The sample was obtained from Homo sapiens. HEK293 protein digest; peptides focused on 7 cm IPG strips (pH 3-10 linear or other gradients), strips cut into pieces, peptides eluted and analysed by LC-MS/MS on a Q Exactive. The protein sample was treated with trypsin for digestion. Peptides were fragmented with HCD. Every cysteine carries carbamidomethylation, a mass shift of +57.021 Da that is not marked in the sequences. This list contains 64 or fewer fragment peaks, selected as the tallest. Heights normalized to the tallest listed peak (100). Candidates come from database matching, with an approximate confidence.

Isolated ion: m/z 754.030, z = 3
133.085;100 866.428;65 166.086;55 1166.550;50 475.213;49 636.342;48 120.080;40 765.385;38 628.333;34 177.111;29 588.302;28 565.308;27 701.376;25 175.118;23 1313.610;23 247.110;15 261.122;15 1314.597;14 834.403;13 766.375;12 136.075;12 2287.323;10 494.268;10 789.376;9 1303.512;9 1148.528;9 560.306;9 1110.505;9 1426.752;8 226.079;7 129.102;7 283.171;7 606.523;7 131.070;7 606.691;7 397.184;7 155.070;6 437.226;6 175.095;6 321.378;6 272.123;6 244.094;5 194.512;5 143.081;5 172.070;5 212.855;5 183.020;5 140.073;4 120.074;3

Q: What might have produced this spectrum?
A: {"VM(+15.99)PYVDILFGNETEAATFAR": 0.99}

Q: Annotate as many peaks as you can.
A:
  120.080 imm. F
  136.075 imm. Y
  143.081 internal-AA
  172.070 internal-GN
  175.118 y1
  244.094 internal-NE
  247.110 b2
  261.122 internal-PY
  272.123 internal-EAA
  475.213 internal-PYVD
  494.268 y4
  565.308 y5
  588.302 internal-PYVDI
  636.342 y6
  765.385 y7
  834.403 b7
  866.428 y8
  1148.528 y11-18
  1166.550 y11
  1313.610 y12

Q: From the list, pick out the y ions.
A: y1, y4, y5, y6, y7, y8, y11 and y12.

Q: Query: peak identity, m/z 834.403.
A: m/z 834.403, ion b7, the first 7 residues (VMPYVDI), charge 1+.